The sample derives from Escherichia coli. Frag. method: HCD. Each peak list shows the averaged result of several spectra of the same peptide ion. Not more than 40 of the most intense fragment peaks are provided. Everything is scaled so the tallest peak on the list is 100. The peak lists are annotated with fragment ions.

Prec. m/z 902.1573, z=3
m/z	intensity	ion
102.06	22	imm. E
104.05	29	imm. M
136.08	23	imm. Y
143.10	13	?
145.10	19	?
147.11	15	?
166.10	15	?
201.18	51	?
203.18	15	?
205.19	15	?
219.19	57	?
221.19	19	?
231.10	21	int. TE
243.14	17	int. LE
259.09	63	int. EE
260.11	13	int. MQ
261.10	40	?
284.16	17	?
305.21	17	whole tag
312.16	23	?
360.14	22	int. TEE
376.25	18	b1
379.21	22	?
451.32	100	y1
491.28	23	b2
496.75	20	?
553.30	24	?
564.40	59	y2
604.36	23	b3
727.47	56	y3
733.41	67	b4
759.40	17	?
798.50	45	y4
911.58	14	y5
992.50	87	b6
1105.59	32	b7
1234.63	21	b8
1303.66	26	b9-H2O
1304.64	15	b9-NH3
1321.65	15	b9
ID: [iTRAQ8plex]-ADLEMQIESLTEELAYLK[iTRAQ8plex] [very strong, 99%]
Formula: C106[13C]14H198N26[15N]2O39S | Explained intensity: 68%